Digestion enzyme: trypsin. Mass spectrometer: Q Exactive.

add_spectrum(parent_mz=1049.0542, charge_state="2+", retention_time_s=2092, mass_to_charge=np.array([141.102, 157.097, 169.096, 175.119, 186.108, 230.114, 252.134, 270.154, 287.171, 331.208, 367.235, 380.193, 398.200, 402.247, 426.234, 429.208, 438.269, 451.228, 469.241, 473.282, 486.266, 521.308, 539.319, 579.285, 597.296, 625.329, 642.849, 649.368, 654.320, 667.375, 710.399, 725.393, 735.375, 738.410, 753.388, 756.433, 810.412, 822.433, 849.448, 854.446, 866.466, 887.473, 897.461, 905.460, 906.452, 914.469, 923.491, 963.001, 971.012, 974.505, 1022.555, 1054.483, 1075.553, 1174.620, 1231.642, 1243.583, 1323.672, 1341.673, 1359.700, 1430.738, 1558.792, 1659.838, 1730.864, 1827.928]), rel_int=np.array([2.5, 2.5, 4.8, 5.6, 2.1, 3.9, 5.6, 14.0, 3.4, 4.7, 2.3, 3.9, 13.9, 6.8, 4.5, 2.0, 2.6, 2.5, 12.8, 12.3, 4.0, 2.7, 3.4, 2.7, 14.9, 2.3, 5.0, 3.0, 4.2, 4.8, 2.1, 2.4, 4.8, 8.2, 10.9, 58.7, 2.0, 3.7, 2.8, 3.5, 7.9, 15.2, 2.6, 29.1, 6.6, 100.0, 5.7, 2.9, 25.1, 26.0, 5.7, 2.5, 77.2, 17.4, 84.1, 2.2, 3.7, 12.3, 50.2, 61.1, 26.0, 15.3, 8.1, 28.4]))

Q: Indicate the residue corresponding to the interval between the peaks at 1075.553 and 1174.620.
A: Here the gap is 99.067, a match for valine (V) with its residue mass of 99.068.

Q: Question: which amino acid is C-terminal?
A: Residue: arginine (R).

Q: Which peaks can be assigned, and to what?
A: y19++ 914.469, y13 1231.642, y11 1075.553, y15 1430.738, y8 756.433, y14 1359.700, y19-H2O++ 905.460, y19 1827.928, y16 1558.792, y10 974.505, y20++ 971.012, y12 1174.620, y17 1659.838, y9 887.473, int(PATQAQ) 597.296, int(PATQ) 398.200, int(PATQA) 469.241, y5 473.282, b14 1341.673, b8 738.410, y18 1730.864, b9 866.466, y4 402.247, b11 1022.555, b10 923.491, y1 175.119, b7 667.375, int(PA) 169.096, y3 331.208, int(PSVAA) 426.234, int(TQ) 230.114, b14-H2O 1323.672, b6 539.319, b7-H2O 649.368, b9-NH3 849.448, b6-H2O 521.308, b5 438.269, int(PA-CO) 141.102, b2 157.097, b4 367.235, int(TQAQ) 429.208

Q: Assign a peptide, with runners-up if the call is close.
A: GVLPATQAQGVTSMPSVAAGVR
Confidence: 0.99
Alternative assignments: nothing close

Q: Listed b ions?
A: b2, b4, b5, b6, b7, b8, b9, b10, b11 and b14.

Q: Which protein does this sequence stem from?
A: Calcium-binding EF hand family protein (AN1_LOCUS2300, A0A654ECX6), residues 117 to 138; it is shared, with other genes numbering 4.

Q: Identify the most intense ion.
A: m/z 914.469 corresponds to y19++, i.e. the last 19 residues (PATQAQGVTSMPSVAAGVR), charge 2+.

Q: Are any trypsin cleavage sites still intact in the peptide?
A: There are none.